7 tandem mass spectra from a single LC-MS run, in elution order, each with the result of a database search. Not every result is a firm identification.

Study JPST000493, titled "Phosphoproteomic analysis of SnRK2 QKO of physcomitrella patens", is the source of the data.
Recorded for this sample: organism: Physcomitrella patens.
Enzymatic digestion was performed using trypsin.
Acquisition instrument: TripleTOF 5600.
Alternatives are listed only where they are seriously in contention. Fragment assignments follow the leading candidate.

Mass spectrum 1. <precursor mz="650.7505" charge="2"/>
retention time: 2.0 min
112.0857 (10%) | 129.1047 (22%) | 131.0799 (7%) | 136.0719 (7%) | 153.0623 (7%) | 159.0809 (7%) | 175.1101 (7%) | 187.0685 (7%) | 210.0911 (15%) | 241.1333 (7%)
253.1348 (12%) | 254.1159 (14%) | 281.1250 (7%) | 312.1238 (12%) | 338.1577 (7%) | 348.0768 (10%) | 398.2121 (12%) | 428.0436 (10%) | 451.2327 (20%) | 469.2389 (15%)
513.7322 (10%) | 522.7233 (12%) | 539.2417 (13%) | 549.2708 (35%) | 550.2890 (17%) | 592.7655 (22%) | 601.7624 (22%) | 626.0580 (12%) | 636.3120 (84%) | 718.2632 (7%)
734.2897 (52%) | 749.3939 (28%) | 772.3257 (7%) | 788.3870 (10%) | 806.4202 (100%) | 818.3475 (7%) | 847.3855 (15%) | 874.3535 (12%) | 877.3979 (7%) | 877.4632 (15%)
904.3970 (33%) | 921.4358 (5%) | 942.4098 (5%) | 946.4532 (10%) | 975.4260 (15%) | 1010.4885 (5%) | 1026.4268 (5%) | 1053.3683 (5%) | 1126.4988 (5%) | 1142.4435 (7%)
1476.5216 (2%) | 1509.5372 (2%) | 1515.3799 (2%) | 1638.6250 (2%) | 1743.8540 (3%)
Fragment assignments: y(6) = 734.29, y(7) +L = 847.39, y(8) +G = 904.40, y(9) +A = 975.43, y(10) +S(+79.97) = 1142.44, y(5)-H3PO4 = 549.27, y(6)-H3PO4 = 636.31, y(7)-H3PO4 = 749.39, y(8)-H3PO4 = 806.42, y(9)-H3PO4 = 877.46, y(10)-H3PO4++ = 522.72, b(6)-H3PO4 = 469.24, a(2) = 131.08, precursor-H3PO4++ = 601.76
ID: GTS(+79.97)AGLSASFS(+79.97)R, tentative, 55%; else GTS(+79.97)AGLSAS(+79.97)FSR, doubtful, 35%

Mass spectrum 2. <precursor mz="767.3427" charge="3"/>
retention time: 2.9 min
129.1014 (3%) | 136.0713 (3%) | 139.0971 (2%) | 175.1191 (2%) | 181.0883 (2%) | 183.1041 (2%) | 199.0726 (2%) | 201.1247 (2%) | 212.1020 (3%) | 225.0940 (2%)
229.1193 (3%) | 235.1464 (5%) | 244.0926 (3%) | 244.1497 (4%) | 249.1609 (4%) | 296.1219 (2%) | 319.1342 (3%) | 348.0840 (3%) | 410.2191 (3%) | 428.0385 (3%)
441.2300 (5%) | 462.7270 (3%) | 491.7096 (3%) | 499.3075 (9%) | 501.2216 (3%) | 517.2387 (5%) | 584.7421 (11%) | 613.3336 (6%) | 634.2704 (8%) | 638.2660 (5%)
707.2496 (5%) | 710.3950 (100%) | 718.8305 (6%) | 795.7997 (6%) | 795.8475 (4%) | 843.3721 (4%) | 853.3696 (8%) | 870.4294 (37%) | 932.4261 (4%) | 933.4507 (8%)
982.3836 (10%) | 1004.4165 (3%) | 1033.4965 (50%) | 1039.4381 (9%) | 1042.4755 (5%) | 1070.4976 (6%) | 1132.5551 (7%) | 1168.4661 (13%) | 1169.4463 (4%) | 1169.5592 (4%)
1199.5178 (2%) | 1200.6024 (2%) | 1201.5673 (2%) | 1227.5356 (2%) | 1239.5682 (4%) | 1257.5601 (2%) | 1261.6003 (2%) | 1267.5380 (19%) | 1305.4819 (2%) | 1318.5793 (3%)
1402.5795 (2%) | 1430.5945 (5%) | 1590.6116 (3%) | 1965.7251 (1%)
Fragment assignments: y(1) +R = 175.12, y(4) +PNI = 499.31, y(5) +N = 613.33, y(6) +P = 710.40, y(7) +C(+57.02) = 870.43, y(8) +Y = 1033.50, y(8)++ = 517.24, y(9) +V = 1132.56, y(10) +E = 1261.60, b(5) = 638.27, b(7) +TN = 853.37, b(8) +E = 982.38, b(8)++ = 491.71, b(9) +G = 1039.44, b(10) +E = 1168.47, b(10)++ = 584.74, b(11) +V = 1267.54, b(11)++ = 634.27, b(12) +Y = 1430.59, b(13) +C(+57.02) = 1590.61, b(10)-H3PO4 = 1070.50, b(11)-H3PO4 = 1169.56, internal VT = 201.12, internal PN = 212.10, internal EV = 229.12, internal NE = 244.09
ID: SRS(+79.97)QVTNEGEVYC(+57.02)PNPNIR, tentative, 50%; else S(+79.97)RSQVTNEGEVYC(+57.02)PNPNIR, tentative, 45%

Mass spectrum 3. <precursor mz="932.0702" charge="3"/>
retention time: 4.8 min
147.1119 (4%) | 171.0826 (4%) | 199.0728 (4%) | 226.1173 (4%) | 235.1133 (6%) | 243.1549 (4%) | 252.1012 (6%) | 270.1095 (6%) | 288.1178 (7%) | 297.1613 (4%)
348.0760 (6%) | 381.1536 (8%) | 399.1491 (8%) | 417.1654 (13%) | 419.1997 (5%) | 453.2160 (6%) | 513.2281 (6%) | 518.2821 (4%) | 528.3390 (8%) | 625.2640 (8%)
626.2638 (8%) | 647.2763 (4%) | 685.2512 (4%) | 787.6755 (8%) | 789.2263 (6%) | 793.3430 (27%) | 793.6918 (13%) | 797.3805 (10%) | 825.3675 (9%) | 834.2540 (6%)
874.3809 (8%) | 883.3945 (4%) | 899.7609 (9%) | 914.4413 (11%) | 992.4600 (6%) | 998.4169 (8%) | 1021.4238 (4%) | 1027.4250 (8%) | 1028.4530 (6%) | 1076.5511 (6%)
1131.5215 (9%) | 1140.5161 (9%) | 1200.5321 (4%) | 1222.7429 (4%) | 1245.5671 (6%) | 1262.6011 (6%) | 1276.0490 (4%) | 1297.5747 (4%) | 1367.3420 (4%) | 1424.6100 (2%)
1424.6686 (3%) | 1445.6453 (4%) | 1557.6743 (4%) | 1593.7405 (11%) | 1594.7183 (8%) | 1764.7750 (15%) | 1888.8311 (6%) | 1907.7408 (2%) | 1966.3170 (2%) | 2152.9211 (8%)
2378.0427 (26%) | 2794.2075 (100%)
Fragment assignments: y(1) +K = 147.11, y(15) = 1593.74, y(15)++ = 797.38, y(17)++ +PH = 914.44, y(20) +ASS(+79.97) = 2152.92, y(22) +PQ = 2378.04, y(24)++ +SE = 1297.57, b(3) +EAS = 288.12, b(4) +E = 417.17, y(19)-H3PO4++ = 992.46, y(22)-H3PO4++ = 1140.52, b(3)-H2O = 270.11, b(4)-H2O = 399.15, b(12)-H3PO4 = 1200.53, b(18)-H3PO4 = 1764.78, precursor = 2794.21
ID: EASEPQASS(+79.97)PHPSTSTSTDLVDEDVK, leaning, 70%; else EASEPQAS(+79.97)SPHPSTSTSTDLVDEDVK, doubtful, 20%

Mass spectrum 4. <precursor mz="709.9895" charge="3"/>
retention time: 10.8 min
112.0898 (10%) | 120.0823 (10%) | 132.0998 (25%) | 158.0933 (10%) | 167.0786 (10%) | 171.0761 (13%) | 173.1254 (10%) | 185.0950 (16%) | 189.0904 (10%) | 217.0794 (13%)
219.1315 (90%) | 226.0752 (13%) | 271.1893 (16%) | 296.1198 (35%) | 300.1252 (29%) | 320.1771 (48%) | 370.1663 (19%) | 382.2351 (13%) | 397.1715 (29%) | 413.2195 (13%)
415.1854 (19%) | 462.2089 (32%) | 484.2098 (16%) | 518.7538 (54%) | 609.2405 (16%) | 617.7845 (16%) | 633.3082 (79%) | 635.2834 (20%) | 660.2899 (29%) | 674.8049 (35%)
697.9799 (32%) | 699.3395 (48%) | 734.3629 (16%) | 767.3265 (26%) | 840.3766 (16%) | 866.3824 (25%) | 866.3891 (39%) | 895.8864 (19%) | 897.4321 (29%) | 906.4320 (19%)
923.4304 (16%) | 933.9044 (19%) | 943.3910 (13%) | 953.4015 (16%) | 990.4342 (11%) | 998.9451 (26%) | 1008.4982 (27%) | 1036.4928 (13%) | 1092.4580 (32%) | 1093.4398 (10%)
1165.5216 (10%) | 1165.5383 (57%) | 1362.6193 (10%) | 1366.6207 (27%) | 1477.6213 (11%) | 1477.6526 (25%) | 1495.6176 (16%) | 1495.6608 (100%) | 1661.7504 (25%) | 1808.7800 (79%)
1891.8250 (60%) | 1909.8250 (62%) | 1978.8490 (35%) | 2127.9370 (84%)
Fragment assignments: y(1) +L = 132.10, y(2) +S = 219.13, y(3) +T = 320.18, y(6) +PSE = 633.31, y(10) = 1092.46, b(4) = 609.24, b(6) +SA = 767.33, b(7) +V = 866.39, b(8)++ +G = 462.21, b(9) +I = 1036.49, b(9)++ = 518.75, b(10) +E = 1165.54, b(12) +SN = 1366.62, b(13) +E = 1495.66, b(15)++ +PS = 840.38, b(16) +E = 1808.78, b(17) +T = 1909.83, b(18)++ +S = 998.95, b(3)-H3PO4 = 382.24, b(4)-H2O++ = 296.12, b(8)-H3PO4++ = 413.22, b(11)-H2O++ = 617.78, b(12)-H2O++ = 674.80, b(13)-H2O = 1477.65, b(13)-H3PO4++ = 699.34, b(15)-H2O = 1661.75, b(16)-H2O++ = 895.89, b(17)-H2O = 1891.83, b(17)-H3PO4++ = 906.43, b(18)-H2O = 1978.85, b(18)-NH3++ = 990.43, a(9) = 1008.50, internal PSET = 415.19
ID: RRS(+79.97)ESAVGIESNEPSETSL, leaning, 65%; else RRSES(+79.97)AVGIESNEPSETSL, doubtful, 35%

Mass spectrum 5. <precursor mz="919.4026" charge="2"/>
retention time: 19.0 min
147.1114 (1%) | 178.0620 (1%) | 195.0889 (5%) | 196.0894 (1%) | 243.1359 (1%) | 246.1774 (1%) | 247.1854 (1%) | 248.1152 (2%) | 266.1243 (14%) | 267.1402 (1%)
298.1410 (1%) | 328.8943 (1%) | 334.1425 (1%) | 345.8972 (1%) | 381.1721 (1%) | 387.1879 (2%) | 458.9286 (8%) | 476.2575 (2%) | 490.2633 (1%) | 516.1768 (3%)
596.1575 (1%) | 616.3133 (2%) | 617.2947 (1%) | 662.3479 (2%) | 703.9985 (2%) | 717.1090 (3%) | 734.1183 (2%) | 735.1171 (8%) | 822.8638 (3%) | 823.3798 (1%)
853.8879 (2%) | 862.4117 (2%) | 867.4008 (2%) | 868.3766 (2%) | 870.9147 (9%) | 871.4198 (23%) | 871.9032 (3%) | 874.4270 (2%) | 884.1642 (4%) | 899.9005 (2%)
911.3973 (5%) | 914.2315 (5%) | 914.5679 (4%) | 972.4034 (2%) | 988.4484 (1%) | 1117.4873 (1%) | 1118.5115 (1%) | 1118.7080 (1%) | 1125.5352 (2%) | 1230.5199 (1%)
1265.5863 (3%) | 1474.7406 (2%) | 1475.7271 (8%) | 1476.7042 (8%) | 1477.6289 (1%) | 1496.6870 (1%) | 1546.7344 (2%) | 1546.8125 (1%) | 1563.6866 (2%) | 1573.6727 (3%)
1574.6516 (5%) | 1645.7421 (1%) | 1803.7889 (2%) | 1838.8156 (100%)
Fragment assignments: y(1) +K = 147.11, y(2) +V = 246.18, b(2) +GH = 195.09, b(3) +A = 266.12, b(5) +PL = 476.26, b(8) +FED = 867.40, b(14) = 1477.63, y(10)-H3PO4 = 988.45, y(11)-H3PO4 = 1117.49, b(3)-H2O = 248.12
ID: GHAPLFEDGTVGS(+79.97)EDVK, tentative, 50%; else GHAPLFEDGT(+79.97)VGSEDVK, tentative, 40%

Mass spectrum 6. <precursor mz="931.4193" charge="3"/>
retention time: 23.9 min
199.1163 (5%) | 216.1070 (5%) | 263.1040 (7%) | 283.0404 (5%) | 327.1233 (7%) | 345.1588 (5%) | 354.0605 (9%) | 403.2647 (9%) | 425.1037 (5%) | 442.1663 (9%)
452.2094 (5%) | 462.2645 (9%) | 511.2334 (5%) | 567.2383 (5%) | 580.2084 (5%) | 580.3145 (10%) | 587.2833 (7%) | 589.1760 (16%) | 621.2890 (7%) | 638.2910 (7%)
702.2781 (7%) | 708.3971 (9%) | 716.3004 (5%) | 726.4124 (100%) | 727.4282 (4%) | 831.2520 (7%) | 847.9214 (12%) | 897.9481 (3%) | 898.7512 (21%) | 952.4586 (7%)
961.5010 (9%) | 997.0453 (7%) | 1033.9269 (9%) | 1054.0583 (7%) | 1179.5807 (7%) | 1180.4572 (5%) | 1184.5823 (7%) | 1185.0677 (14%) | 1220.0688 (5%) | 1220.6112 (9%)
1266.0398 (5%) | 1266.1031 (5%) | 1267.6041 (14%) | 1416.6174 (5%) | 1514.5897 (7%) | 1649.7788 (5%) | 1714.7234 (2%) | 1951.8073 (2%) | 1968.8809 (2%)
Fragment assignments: y(3) +QKK = 403.26, y(6) +PPE = 726.41, y(15)++ = 847.92, y(17)++ +QV = 961.50, y(21)++ = 1184.58, b(4) = 425.10, b(18) = 1951.81, b(19)++ +D = 1033.93, y(6)-H2O = 708.40, b(7)-H3PO4 = 702.28, b(19)-H3PO4 = 1968.88, precursor-H3PO4+++ = 898.75
ID: S(+79.97)DAADM(+15.99)LAQVESNHTVVSDPPEQKK, fairly confident, 90%

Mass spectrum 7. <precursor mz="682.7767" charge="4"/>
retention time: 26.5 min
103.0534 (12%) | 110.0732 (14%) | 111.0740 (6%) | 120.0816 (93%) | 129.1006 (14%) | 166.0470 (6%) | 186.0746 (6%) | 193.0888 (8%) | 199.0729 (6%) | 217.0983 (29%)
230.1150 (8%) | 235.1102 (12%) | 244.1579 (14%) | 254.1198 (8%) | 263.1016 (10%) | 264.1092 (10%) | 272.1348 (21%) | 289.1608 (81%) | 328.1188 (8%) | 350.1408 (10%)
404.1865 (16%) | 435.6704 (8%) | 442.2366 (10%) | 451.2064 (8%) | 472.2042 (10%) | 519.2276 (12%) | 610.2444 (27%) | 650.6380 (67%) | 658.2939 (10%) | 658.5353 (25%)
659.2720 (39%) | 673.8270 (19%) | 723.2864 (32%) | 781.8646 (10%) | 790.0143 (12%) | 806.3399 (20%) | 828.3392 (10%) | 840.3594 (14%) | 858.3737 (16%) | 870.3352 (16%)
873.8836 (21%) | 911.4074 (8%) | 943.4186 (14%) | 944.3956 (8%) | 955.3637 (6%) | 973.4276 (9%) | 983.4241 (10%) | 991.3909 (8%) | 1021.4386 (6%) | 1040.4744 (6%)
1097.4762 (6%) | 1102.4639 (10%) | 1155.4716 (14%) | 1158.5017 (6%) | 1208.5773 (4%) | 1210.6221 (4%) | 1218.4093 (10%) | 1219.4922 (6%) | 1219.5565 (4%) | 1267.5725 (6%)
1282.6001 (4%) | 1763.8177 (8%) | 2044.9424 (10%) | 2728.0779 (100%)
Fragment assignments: y(2) +NR = 289.16, y(3) +D = 404.19, y(6) +GM(+15.99)D = 723.29, y(7) +F = 870.34, y(7)++ = 435.67, y(10) +PDH = 1219.49, y(10)++ = 610.24, b(2) +FD = 263.10, b(3) +S = 350.14, y(2)-NH3 = 272.13, y(6)-CH4SO = 659.27, y(7)-CH4SO = 806.34, y(10)-CH4SO = 1155.47, y(18)-H2O++ = 1097.48, a(2) = 235.11, precursor = 2728.08, H immonium = 110.07, F immonium = 120.08
ID: FDSS(+79.97)FRAPDDYKPDHFGM(+15.99)DDNR, tentative, 40%; else FDSSFRAPDDY(+79.97)KPDHFGM(+15.99)DDNR, doubtful, 25%; else FDS(+79.97)SFRAPDDYKPDHFGM(+15.99)DDNR, doubtful, 20%